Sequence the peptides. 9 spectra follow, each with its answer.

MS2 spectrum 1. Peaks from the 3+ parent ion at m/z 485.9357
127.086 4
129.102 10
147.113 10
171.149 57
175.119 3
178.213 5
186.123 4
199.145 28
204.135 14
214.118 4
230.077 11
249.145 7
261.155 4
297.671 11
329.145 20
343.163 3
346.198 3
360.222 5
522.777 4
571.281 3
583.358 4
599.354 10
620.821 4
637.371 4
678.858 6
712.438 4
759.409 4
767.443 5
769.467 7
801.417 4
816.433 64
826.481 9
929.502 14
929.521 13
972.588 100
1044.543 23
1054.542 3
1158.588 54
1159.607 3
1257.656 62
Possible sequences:
* VVVNDLGGARDGVGK: firm, 99%
Explained intensity: 66%
Cleavages seen: 9 of 14
Precursor neutral mass: 1454.785 Da
Peak annotations: y1-H2O at 129.102; y1 at 147.113; a2 at 171.149; y2-H2O at 186.123; b2 at 199.145; y2 at 204.135; internal VN at 214.118; internal ND at 230.077; internal VND at 329.145; internal NDL at 343.163; y4 at 360.222; y11^2+ at 522.777; y12-NH3^2+ at 571.281; y13-NH3^2+ at 620.821; y8 at 759.409; y9 at 816.433; y10 at 929.521; y11 at 1044.543; y12 at 1158.588; y13 at 1257.656

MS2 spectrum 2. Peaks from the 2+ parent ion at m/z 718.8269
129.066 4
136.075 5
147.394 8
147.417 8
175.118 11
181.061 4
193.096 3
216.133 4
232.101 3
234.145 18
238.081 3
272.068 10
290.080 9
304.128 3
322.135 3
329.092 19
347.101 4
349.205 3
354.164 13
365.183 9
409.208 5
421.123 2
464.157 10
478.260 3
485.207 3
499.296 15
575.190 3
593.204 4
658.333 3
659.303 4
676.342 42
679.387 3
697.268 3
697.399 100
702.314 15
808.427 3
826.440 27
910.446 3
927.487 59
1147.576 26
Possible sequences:
* EC(+57.02)GYTEPTPVQR: firm, 99%
Explained intensity: 63%
Cleavages seen: 7 of 11
Taxon: Trichoplusia ni
Precursor neutral mass: 1435.639 Da
Peak annotations: Y immonium at 136.075; y1 at 175.118; b2-H2O at 272.068; b2 at 290.080; b3-H2O at 329.092; b3 at 347.101; y6^2+ at 349.205; y4 at 499.296; b5-H2O at 593.204; y6-H2O at 679.387; y6 at 697.399; y7-H2O at 808.427; y7 at 826.440; y8 at 927.487; y10 at 1147.576

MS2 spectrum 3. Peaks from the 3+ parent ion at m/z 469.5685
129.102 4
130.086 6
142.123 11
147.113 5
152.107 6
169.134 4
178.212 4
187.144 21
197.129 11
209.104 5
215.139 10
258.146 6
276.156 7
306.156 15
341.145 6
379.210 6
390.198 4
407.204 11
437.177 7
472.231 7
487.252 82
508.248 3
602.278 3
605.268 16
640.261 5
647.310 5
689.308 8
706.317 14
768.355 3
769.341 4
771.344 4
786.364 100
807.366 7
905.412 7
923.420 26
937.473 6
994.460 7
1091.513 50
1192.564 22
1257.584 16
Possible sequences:
* LTTPAHPSDPNEK: firm, 99%
Explained intensity: 84%
Cleavages seen: 12 of 12
Taxon: Trichoplusia ni
Precursor neutral mass: 1405.684 Da
Peak annotations: y1-H2O at 129.102; y1-NH3 at 130.086; y1 at 147.113; a2 at 187.144; b2-H2O at 197.129; internal AH at 209.104; b2 at 215.139; y2-H2O at 258.146; y2 at 276.156; internal PAH at 306.156; internal PNE at 341.145; y3 at 390.198; internal TPAH at 407.204; internal HPSD at 437.177; y4 at 487.252; y5 at 602.278; internal PAHPSD at 605.268; internal PSDPNE at 640.261; y12^2+ at 647.310; y6 at 689.308; y7-H2O at 768.355; y7-NH3 at 769.341; y7 at 786.364; y8-H2O at 905.412; y8 at 923.420; y9 at 994.460; y10 at 1091.513; y11 at 1192.564

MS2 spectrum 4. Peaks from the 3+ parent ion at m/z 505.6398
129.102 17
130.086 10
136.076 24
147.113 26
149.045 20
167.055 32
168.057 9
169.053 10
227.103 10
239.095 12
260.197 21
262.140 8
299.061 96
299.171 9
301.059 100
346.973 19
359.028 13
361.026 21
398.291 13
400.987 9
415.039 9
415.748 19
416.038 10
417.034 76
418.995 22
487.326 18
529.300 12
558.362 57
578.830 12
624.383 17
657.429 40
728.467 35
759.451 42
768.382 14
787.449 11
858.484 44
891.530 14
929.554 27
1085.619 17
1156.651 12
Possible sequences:
* RLKPEYAVAAGVLK: firm, 99%
Explained intensity: 43%
Cleavages seen: 9 of 13
Precursor neutral mass: 1513.898 Da
Peak annotations: y1-H2O at 129.102; y1-NH3 at 130.086; Y immonium at 136.076; y1 at 147.113; y2 at 260.197; internal VAAG at 299.171; b3 at 398.291; y5 at 487.326; y6 at 558.362; b11^2+ at 578.830; b5 at 624.383; y7 at 657.429; y8 at 728.467; a6 at 759.451; b6 at 787.449; b7 at 858.484; y9 at 891.530; b11 at 1156.651

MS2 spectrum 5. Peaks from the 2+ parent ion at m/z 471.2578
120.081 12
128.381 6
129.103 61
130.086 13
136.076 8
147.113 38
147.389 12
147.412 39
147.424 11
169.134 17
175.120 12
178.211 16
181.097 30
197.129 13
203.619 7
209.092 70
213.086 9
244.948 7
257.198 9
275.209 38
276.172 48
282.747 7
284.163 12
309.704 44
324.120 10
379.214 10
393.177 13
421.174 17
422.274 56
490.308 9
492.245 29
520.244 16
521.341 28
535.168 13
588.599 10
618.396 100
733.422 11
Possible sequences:
* (-17.03)-QPDPVFKK: firm, 99%
Explained intensity: 79%
Cleavages seen: 6 of 7
Precursor neutral mass: 940.501 Da
Peak annotations: F immonium at 120.081; y1-H2O at 129.103; y1-NH3 at 130.086; y1 at 147.113; internal PV-CO at 169.134; a2 at 181.097; internal PV at 197.129; b2 at 209.092; internal PD at 213.086; y2-H2O at 257.198; y2 at 275.209; internal FK at 276.172; y5^2+ at 309.704; b3 at 324.120; a4 at 393.177; b4 at 421.174; y3 at 422.274; a5 at 492.245; b5 at 520.244; y4 at 521.341; y5 at 618.396; y6 at 733.422

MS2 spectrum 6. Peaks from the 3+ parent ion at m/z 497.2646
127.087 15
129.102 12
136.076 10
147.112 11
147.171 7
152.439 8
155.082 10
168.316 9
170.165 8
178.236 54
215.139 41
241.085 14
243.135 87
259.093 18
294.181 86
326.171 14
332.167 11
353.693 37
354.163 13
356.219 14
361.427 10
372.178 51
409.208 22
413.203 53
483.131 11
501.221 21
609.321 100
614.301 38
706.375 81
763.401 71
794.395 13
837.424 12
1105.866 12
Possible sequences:
* IELEEIGPSIDFK: firm, 99%
Explained intensity: 80%
Cleavages seen: 9 of 12
Taxon: Trichoplusia ni
Precursor neutral mass: 1488.772 Da
Peak annotations: internal GP-CO at 127.087; y1-H2O at 129.102; y1 at 147.112; internal GP at 155.082; a2 at 215.139; b2 at 243.135; internal EE at 259.093; y2 at 294.181; y6^2+ at 353.693; internal ELE-H2O at 354.163; b3 at 356.219; internal ELE at 372.178; y3 at 409.208; internal PSID at 413.203; internal ELEE at 501.221; y5 at 609.321; b5 at 614.301; y6 at 706.375; y7 at 763.401

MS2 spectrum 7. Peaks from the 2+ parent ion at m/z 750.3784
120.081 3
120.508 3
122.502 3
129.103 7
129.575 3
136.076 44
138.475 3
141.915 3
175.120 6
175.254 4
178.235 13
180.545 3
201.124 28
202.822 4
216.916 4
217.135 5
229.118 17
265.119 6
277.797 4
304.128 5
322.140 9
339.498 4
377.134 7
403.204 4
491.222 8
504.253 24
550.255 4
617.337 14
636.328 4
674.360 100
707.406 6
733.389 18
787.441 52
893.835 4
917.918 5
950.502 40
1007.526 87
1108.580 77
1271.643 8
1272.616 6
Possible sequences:
* DLYTGYLGITNNR: firm, 99%
Explained intensity: 82%
Cleavages seen: 10 of 12
Taxon: Trichoplusia ni
Precursor neutral mass: 1498.742 Da
Peak annotations: Y immonium at 136.076; y1 at 175.120; a2 at 201.124; b2 at 229.118; internal YT at 265.119; internal YTG-H2O at 304.128; internal YTG at 322.140; y3 at 403.204; y4 at 504.253; b5 at 550.255; y5 at 617.337; y11^2+ at 636.328; y6 at 674.360; y7 at 787.441; y8 at 950.502; y9 at 1007.526; y10 at 1108.580; y11 at 1271.643

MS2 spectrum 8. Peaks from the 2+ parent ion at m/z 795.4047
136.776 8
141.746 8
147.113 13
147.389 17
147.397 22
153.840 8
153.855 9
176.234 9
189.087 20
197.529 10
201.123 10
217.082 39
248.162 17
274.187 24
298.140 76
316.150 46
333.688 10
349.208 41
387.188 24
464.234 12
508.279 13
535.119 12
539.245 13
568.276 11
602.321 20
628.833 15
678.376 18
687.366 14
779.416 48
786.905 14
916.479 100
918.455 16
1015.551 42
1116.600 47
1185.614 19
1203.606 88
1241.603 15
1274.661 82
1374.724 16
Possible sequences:
* DTVASTVHTTIDTTK: firm, 99%
Explained intensity: 81%
Cleavages seen: 12 of 14
Taxon: Trichoplusia ni
Precursor neutral mass: 1588.795 Da
Peak annotations: y1 at 147.113; a2 at 189.087; internal TV at 201.123; b2 at 217.082; y2 at 248.162; b3-H2O at 298.140; b3 at 316.150; y3 at 349.208; b4 at 387.188; y4 at 464.234; y9^2+ at 508.279; y11^2+ at 602.321; y12-H2O^2+ at 628.833; y6 at 678.376; y13^2+ at 687.366; y7 at 779.416; p-NH3^2+ at 786.905; y8 at 916.479; y9 at 1015.551; y10 at 1116.600; y11-H2O at 1185.614; y11 at 1203.606; b12 at 1241.603; y12 at 1274.661

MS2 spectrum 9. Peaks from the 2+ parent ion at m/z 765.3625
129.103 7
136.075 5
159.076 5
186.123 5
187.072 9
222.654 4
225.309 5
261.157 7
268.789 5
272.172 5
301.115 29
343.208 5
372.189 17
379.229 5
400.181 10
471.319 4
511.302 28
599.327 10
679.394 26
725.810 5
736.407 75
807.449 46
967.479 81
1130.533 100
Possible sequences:
* GENVYC(+57.02)AGPAPAAPR: firm, 99%
Explained intensity: 88%
Cleavages seen: 10 of 14
Taxon: Trichoplusia ni
Precursor neutral mass: 1528.710 Da
Peak annotations: Y immonium at 136.075; a2 at 159.076; b2 at 187.072; y2 at 272.172; b3 at 301.115; y3 at 343.208; a4 at 372.189; b4 at 400.181; y5 at 511.302; y7 at 679.394; y8 at 736.407; y9 at 807.449; y10 at 967.479; y11 at 1130.533

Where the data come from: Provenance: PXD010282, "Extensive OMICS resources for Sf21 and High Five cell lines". Species in the dataset: Spodoptera frugiperda and Trichoplusia ni. Digest: trypsin. These are deconvoluted peaks, so an ion of higher charge, the precursor included, can appear at its 1+ m/z.